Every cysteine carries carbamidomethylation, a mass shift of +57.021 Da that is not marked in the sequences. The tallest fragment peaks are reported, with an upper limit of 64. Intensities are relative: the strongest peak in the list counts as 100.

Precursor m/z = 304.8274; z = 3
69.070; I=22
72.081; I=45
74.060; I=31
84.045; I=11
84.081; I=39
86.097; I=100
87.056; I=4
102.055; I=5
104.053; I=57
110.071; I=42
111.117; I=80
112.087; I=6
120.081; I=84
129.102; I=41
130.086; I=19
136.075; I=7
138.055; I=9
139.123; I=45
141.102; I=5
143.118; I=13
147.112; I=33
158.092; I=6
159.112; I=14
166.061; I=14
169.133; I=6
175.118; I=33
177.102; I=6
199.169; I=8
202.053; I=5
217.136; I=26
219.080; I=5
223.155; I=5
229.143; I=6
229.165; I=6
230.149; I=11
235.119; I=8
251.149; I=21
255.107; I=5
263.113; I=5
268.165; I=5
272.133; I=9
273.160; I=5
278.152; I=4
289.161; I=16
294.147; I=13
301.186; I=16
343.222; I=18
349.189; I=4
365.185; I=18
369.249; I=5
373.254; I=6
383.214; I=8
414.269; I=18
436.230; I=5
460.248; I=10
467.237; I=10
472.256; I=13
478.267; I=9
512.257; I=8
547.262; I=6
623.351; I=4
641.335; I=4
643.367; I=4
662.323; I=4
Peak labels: 175.12 = y1+, 289.16 = y2+, 436.23 = y3+, 662.32 = y5+, 251.15 = b2+, 158.09 = y1-NH3+, 272.13 = y2-NH3+, 547.26 = y4-H2O+, 223.16 = a2+, 84.05 = imm(E-H2O), 86.10 = imm(L/I), 87.06 = imm(N), 102.06 = imm(E), 110.07 = imm(H), 112.09 = imm(R-NH3), 120.08 = imm(F)
Ranking:
  IHPEFNR: 0.95
Monoisotopic mass: 911.4613 Da; Precursor mass error: -1.1 ppm; Share of listed intensity explained: 32%; Bond coverage: 4 of 6; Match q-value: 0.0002; Protein match: Putative ribonucleic acid binding protein S1 (G4VJB4); Location: 272-278; Residues the ladder does not order: I1-H2, P3-E4

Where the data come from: The sample under study is from Schistosoma mansoni. Sample conditions: material: male posterior third (back end); time: adult, 45 days after mouse infection; sex: male. Enzyme used for proteolysis: trypsin.